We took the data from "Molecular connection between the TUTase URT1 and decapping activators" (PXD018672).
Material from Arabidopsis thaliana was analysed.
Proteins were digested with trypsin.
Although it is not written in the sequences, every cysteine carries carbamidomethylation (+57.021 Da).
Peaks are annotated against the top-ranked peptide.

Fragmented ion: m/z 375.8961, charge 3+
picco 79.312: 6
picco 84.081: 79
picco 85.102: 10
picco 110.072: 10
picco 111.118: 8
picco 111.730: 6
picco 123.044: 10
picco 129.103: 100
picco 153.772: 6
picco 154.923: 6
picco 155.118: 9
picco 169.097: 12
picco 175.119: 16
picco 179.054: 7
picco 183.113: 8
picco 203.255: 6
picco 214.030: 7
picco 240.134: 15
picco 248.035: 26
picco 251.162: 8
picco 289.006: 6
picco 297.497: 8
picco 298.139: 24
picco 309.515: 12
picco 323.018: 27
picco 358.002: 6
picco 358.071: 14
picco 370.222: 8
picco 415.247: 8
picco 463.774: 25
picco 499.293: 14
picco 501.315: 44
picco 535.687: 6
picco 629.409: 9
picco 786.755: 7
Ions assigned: y1 (175.119) | y4 (501.315) | y4++ (251.162) | y5 (629.409) | y7++ (415.247) | y8++ (463.774) | y9++ (499.293) | b2-NH3 (183.113) | b5-H2O++ (240.134) | parent-NH3+++ (370.222) | internal PAE (298.139) | Imm-K-NH3 (84.081)
Proposed sequence: KAPAEKPTKR
Probability: 0.99
PTMs: none
Elemental formula: C49H88N16O14
Calculated mass: 1124.6666 Da
Error: -0.1 ppm
Bonds covered: 6 of 9